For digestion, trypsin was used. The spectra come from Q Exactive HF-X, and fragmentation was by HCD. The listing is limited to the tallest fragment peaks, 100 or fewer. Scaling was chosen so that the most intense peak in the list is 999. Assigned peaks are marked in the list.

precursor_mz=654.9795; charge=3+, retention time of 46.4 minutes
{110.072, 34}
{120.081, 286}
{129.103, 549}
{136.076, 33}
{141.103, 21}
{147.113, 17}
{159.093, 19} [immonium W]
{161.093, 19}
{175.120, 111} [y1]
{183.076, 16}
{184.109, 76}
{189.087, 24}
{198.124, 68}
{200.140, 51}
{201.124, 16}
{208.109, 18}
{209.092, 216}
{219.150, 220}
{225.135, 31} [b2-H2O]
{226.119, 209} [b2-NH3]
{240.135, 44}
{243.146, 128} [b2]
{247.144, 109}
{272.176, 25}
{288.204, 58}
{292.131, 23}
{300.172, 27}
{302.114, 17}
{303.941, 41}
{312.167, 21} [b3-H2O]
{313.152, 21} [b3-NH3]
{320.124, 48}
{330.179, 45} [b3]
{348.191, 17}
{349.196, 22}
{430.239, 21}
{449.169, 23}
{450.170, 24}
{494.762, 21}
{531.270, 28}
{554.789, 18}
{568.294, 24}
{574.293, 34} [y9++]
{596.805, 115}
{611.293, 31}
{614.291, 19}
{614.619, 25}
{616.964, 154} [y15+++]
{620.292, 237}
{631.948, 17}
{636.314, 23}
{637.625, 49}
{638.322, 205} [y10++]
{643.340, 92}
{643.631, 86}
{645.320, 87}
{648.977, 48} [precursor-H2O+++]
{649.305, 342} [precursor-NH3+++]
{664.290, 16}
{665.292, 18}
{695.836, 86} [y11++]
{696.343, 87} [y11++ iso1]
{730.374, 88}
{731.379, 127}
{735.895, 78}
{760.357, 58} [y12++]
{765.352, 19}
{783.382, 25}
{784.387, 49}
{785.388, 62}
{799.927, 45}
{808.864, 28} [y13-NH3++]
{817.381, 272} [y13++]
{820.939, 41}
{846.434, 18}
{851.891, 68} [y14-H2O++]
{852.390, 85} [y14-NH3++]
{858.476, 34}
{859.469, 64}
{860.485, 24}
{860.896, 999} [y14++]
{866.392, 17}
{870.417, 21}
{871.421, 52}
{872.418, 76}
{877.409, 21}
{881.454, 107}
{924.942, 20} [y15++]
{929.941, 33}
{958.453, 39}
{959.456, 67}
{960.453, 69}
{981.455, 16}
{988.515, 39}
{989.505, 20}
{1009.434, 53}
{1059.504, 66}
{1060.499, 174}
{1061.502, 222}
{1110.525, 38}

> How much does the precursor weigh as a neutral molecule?
1961.917 Da, which is the difference m/z − 1.00728 multiplied by 3.

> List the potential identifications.
NKSNEDQSMGNWQIRR
Est. probability: 99%